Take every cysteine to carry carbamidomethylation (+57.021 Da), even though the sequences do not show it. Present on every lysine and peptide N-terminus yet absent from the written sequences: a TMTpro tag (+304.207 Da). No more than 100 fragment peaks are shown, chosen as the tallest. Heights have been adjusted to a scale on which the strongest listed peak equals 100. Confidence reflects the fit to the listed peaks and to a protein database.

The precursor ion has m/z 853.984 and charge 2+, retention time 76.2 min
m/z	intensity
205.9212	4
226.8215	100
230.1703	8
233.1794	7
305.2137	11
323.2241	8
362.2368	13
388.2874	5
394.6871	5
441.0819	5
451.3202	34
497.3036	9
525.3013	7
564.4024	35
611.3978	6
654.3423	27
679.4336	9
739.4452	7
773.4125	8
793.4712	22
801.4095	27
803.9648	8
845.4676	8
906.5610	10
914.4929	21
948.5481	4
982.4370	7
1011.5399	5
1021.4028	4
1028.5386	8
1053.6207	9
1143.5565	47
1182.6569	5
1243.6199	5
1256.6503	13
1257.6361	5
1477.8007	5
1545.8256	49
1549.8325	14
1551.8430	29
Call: GYEFINDIK
Estimated confidence: very high
Modified residues: only the fixed ones; Share of listed intensity explained: 53%; Bonds covered: 8 of 8; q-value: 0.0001; Order not fixed by the main ion series: none
Ion assignments:
451.3202	y1 +K
564.4024	y2 +I
679.4336	y3 +D
793.4712	y4 +N
906.5610	y5 +I
1053.6207	y6 +F
1182.6569	y7 +E
362.2368	b1 +G
525.3013	b2 +Y
654.3423	b3 +E
801.4095	b4 +F
914.4929	b5 +I
1028.5386	b6 +N
1143.5565	b7 +D
1256.6503	b8 +I
497.3036	a2
773.4125	a4
845.4676	precursor-NH3 2+
305.2137	tag ion

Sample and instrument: The peptides result from digestion with trypsin. The data come from Orbitrap Fusion Lumos.